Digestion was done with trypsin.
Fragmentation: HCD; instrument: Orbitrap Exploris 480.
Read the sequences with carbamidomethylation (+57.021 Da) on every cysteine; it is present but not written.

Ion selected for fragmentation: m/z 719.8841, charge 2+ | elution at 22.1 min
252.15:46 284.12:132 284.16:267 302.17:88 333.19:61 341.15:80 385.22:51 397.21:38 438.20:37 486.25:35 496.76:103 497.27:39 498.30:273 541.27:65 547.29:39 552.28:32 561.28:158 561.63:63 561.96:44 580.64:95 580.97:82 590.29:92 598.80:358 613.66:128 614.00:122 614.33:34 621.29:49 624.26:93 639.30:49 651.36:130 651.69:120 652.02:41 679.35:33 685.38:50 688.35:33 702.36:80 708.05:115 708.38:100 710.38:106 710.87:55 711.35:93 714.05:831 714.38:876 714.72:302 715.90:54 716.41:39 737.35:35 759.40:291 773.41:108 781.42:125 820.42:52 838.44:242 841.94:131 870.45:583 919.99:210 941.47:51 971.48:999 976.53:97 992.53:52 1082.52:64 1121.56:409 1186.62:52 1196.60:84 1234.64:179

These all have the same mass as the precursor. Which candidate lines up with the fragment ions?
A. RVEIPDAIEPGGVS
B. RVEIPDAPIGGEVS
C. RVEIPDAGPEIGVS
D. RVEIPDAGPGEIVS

D fits best. Count the b and y ions that match: 6 for A, 7 for B, 7 for C and 11 for D.

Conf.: near certain
Fragment assignments: 284.12 int(PDA); 341.15 int(PDAG); 385.22 b3; 397.21 int(IPDA); 438.20 int(PDAGP); 496.76 b10++; 498.30 b4; 552.28 b11-H2O++; 561.28 b11++; 710.38 b6; 710.87 prec-H2O++; 781.42 b7; 820.42 b8-H2O; 838.44 b8; 941.47 y10; 992.53 b10; 1121.56 b11; 1234.64 b12